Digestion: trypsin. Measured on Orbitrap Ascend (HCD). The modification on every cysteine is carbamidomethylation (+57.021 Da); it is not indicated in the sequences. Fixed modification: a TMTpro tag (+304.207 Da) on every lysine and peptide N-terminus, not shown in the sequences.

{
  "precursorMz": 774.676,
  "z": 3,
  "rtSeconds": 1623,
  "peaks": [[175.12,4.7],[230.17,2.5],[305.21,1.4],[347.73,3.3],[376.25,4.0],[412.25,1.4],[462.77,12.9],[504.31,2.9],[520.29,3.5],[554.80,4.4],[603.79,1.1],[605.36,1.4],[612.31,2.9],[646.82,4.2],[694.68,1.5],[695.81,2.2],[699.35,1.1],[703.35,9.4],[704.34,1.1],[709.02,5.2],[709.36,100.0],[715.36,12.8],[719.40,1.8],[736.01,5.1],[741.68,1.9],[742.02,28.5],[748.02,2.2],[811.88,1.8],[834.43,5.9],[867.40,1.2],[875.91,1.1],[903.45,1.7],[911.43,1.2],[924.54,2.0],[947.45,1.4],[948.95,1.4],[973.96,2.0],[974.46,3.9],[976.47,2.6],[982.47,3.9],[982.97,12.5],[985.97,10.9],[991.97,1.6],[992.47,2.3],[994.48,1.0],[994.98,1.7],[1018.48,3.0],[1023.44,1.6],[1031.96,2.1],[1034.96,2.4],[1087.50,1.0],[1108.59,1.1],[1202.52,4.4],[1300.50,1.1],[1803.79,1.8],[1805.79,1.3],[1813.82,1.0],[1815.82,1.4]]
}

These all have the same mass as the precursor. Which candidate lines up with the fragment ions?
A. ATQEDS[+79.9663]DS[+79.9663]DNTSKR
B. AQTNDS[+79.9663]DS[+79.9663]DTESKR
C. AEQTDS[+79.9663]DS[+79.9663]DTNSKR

B fits best.

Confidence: 99%
Assignments: [(175.12, "y1"), (347.73, "y3 2+"), (412.25, "y4 2+"), (924.54, "y5"), (462.77, "y5 2+"), (520.29, "y6 2+"), (603.79, "y7 2+"), (376.25, "b1"), (504.31, "b2"), (605.36, "b3"), (719.40, "b4"), (834.43, "b5"), (1108.59, "y7-H3PO4"), (554.80, "y7-H3PO4 2+"), (612.31, "y8-H3PO4 2+"), (695.81, "y9-H3PO4 2+"), (903.45, "b6-H3PO4"), (1018.48, "b7-H3PO4"), (1300.50, "b9-H3PO4"), (742.02, "p-H3PO4 3+"), (305.21, "tag ion")]